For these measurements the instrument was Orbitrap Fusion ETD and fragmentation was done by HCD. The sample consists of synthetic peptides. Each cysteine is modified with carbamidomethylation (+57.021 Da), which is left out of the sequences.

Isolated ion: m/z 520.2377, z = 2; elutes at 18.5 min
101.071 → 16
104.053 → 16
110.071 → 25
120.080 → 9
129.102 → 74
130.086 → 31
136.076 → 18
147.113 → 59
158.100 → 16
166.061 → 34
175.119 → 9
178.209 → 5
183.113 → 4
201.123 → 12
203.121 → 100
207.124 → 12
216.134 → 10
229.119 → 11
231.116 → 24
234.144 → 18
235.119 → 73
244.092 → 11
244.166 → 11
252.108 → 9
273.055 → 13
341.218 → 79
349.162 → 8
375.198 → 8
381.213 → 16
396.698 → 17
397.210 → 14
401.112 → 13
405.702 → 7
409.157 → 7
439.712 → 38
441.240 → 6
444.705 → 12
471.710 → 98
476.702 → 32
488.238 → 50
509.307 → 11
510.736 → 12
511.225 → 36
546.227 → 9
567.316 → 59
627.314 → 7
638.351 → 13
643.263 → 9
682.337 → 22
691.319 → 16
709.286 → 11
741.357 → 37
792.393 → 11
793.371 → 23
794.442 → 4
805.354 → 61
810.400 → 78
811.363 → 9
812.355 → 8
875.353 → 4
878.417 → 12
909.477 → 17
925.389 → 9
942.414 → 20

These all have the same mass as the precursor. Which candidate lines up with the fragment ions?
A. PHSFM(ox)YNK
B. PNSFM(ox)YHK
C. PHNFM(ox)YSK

Answer C: PHNFM(ox)YSK. Tally of matched b and y ions: 5 for A, 4 for B and 10 for C.

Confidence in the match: firm, 99%
Peaks accounted for:
* 104.05 = Imm-M
* 110.07 = Imm-H
* 120.08 = Imm-F
* 129.10 = y1-H2O
* 130.09 = y1-NH3
* 136.08 = Imm-Y
* 147.11 = y1
* 207.12 = a2
* 216.13 = y2-H2O
* 234.14 = y2
* 235.12 = b2
* 349.16 = b3
* 397.21 = y3
* 409.16 = int NFM(ox)
* 439.71 = y7-CH4SO 2+
* 471.71 = y7 2+
* 488.24 = prec-CH4SO 2+
* 627.31 = y5-CH4SO
* 643.26 = b5
* 691.32 = y5
* 741.36 = y6-CH4SO
* 805.35 = y6
* 875.35 = b7-H2O
* 878.42 = y7-CH4SO
* 925.39 = y7-NH3
* 942.41 = y7